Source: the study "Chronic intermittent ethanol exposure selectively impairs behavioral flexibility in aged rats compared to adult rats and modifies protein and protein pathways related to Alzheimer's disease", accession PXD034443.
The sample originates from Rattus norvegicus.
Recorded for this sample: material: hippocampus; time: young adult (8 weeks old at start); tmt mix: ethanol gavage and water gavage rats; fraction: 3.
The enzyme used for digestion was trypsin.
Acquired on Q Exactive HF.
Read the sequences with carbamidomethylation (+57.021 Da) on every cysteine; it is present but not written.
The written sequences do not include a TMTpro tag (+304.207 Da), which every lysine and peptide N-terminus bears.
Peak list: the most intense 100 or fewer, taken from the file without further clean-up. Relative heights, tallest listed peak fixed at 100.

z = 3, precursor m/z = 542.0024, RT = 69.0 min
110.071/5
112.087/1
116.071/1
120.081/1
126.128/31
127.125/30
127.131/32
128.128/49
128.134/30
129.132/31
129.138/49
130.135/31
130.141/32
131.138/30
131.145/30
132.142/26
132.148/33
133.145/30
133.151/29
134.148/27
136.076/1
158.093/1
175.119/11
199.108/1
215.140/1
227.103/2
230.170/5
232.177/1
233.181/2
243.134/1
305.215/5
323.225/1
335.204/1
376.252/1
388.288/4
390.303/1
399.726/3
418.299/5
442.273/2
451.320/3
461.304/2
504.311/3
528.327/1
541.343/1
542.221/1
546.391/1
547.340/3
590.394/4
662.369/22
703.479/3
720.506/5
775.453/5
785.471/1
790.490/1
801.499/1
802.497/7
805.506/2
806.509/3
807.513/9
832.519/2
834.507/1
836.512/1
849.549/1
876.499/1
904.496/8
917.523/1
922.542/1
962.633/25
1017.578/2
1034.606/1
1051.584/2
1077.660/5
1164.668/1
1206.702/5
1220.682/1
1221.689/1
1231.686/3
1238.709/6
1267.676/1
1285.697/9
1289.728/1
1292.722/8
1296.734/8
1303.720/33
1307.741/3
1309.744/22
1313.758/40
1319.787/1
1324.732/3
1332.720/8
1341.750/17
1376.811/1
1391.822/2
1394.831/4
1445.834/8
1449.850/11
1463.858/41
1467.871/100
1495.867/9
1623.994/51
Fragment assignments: Imm-R-17 = 112.09; reporter ion = 126.13; reporter ion = 127.13; reporter ion = 127.13; reporter ion = 128.13; reporter ion = 128.13; reporter ion = 129.13; reporter ion = 129.14; reporter ion = 130.14; reporter ion = 130.14; reporter ion = 131.14; reporter ion = 131.15; reporter ion = 132.14; reporter ion = 132.15; reporter ion = 133.15; reporter ion = 133.15; reporter ion = 134.15; y1-17 = 158.09; y1 = 175.12; intact tag = 305.22; a1 = 390.30; b1 = 418.30; b2 = 547.34; y2-17 = 590.39; b3 = 662.37; y3-17 = 703.48; y3 = 720.51; b4 = 775.45; y4-17 = 832.52; y4 = 849.55; a5 = 876.50; b5 = 904.50; y5 = 962.63; b6 = 1017.58; y6 = 1077.66; y7 = 1206.70; parent = 1623.99
Best match: LEDLELKR
Reliability: 0.99
Elemental formula: C60[13C]14H128N14[15N]4O21
Precursor mass error: +0.1 ppm
Bond coverage: 7 of 7
Organism: Rattus norvegicus
Observed mass: 1622.985 Da